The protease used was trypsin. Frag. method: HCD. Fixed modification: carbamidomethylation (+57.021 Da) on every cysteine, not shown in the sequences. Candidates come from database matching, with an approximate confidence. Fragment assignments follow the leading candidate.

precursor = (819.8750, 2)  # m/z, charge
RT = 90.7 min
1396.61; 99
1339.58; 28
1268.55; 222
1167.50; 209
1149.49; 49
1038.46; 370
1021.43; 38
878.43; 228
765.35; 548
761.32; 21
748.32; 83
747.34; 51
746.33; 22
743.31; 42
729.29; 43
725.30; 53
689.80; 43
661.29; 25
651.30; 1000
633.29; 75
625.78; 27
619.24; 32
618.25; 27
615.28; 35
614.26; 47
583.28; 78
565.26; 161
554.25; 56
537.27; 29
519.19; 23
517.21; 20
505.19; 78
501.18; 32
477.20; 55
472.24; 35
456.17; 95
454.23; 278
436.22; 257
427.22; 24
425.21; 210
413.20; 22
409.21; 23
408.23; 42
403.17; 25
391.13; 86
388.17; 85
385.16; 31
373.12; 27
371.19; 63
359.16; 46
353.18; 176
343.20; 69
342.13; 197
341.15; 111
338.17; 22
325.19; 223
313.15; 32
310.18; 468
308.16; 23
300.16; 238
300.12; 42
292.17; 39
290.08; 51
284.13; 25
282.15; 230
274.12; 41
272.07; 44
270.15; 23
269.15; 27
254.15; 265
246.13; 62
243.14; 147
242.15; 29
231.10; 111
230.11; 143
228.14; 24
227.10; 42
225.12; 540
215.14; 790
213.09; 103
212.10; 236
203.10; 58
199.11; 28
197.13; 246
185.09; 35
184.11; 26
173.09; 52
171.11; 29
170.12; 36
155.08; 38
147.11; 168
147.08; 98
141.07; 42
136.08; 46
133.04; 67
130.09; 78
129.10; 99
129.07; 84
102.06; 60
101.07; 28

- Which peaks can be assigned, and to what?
  651.30,y5
215.14,a2
765.35,y6
225.12,b2-H2O
310.18,y2
1038.46,y8
454.23,b5-H2O
300.16,b3
212.10,int NP
282.15,b3-H2O
878.43,y7
325.19,int INP
1268.55,y10
425.21,y3
1167.50,y9
342.13,int PQ[+0.9840]D
353.18,b4-H2O
147.11,y1
243.14,b2
230.11,int GAT
231.10,int TE
341.15,int NPQ[+0.9840]
213.09,int TE-H2O
1396.61,y12
129.10,y1-H2O
456.17,int NPQ[+0.9840]D
391.13,int TEC
388.17,int CIN
129.07,int GA
748.32,y6-NH3
130.09,y1-NH3
505.19,int PQ[+0.9840]DY
583.28,b6-H2O
633.29,y5-H2O
343.20,a4
133.04,immonium C(cam)
371.19,b4
246.13,int CI-CO
102.06,a1
203.10,int TE-CO
554.25,y4
173.09,int AT
290.08,int EC
747.34,y6-H2O
1149.49,y9-H2O
136.08,immonium Y
359.16,int GATE
272.07,int EC-H2O
689.80,y12-H2O++
227.10,int PQ[+0.9840]
743.31,b7-H2O
274.12,int CI
292.17,y2-H2O
1021.43,y8-NH3
155.08,int AT-H2O
472.24,b5
385.16,int ECI-H2O
171.11,int LG
242.15,int LGA
199.11,int PQ[+0.9840]-CO
101.07,int GA-CO
1339.58,y11
373.12,int TEC-H2O
625.78,y10-H2O++
184.11,int NP-CO
661.29,y11-H2O++
403.17,int ECI
228.14,int IN
761.32,b7
517.21,int ECIN

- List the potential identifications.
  {"ELGATECINPQ[+0.9840]DYK": 0.99}